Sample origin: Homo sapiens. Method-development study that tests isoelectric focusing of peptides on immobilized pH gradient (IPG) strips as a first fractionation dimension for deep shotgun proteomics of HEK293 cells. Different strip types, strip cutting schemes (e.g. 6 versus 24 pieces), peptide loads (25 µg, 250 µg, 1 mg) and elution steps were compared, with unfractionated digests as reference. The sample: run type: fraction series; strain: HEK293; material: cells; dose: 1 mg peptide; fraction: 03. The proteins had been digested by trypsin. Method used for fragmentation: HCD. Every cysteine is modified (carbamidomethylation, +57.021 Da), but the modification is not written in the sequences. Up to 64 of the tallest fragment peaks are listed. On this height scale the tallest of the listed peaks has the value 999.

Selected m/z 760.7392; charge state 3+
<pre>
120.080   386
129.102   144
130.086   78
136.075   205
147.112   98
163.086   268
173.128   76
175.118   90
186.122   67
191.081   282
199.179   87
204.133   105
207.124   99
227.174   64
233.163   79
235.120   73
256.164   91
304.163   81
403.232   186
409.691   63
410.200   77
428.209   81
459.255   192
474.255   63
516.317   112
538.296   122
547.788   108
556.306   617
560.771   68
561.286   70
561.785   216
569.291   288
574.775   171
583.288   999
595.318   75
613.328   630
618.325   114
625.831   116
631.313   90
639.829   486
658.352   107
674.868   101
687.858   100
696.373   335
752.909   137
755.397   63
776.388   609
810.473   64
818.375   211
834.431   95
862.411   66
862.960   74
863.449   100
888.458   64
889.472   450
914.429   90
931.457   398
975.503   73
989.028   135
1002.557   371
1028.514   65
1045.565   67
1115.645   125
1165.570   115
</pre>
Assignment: (carb)-FINEDRLPHLLLYGPPGTGK
Chance of being right: 0.99
Formula: C105H162N28O29
Precursor error: -4.6 ppm
Share of listed intensity explained: 76%
Bonds covered: 14 of 19
Organism: Homo sapiens
Precursor neutral mass: 2279.196 Da
Fragment matches: 147.112 y(1); 204.133 y(2); 459.255 y(5); 556.306 y(6); 613.328 y(7); 776.388 y(8); 889.472 y(9); 1002.557 y(10); 1115.645 y(11); 989.028 y(18)^2; 1045.565 y(19)^2; 191.081 b(1); 304.163 b(2); 818.375 b(6); 409.691 b(6)^2; 931.457 b(7); 1028.514 b(8); 1165.570 b(9); 583.288 b(9)^2; 639.829 b(10)^2; 696.373 b(11)^2; 752.909 b(12)^2; 862.960 b(14)^2; 129.102 y(1)-18; 130.086 y(1)-17; 186.122 y(2)-18; 538.296 y(6)-18; 595.318 y(7)-18; 914.429 b(7)-17; 574.775 b(9)-17^2; 631.313 b(10)-17^2; 687.858 b(11)-17^2; 163.086 a(1); 199.179 int(LL-28); 227.174 int(LL); 410.200 int(PPGTG); 120.080 immonium F; 136.075 immonium Y